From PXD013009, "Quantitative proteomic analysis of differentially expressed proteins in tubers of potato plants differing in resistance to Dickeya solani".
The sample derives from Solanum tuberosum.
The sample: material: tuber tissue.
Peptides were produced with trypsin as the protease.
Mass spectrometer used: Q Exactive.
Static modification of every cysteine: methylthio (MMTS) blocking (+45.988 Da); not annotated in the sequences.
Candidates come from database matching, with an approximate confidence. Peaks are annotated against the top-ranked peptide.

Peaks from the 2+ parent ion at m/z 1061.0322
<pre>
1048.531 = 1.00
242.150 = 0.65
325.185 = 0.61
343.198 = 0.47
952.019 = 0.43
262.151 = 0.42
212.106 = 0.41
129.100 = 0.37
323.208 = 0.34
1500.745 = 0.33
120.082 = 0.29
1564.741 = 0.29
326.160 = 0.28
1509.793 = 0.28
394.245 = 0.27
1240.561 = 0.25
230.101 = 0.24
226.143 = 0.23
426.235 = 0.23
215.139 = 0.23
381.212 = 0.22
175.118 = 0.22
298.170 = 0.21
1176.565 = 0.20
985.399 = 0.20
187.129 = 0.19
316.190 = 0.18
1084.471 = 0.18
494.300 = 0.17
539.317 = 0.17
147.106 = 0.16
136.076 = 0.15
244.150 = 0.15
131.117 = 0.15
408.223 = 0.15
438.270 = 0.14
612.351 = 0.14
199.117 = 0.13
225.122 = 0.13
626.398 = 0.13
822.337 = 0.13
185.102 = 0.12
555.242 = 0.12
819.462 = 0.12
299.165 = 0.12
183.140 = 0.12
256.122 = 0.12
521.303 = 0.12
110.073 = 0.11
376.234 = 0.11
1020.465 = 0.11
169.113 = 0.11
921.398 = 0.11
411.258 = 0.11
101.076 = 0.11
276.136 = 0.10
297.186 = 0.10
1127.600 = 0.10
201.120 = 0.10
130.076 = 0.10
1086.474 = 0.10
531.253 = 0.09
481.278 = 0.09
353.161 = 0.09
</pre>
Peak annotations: 175.118 y_1; 262.151 y_2; 531.253 y_5; 822.337 y_8; 985.399 y_9; 1084.471 y_10; 1240.561 y_12; 1564.741 y_15; 242.150 b_2; 343.198 b_3; 1176.565 y_12-CH4SO; 1500.745 y_15-CH4SO; 225.122 b_2-NH3; 325.185 b_3-H2O; 438.270 b_4-H2O; 539.317 b_5-H2O; 426.235 internal LTPN; 481.278 internal PNIGV; 136.076 immonium Y
Putative IDs:
1) IQTLTPNIGVVYSGM(ox)GPDSR, 99%
Bonds covered: 10 of 19
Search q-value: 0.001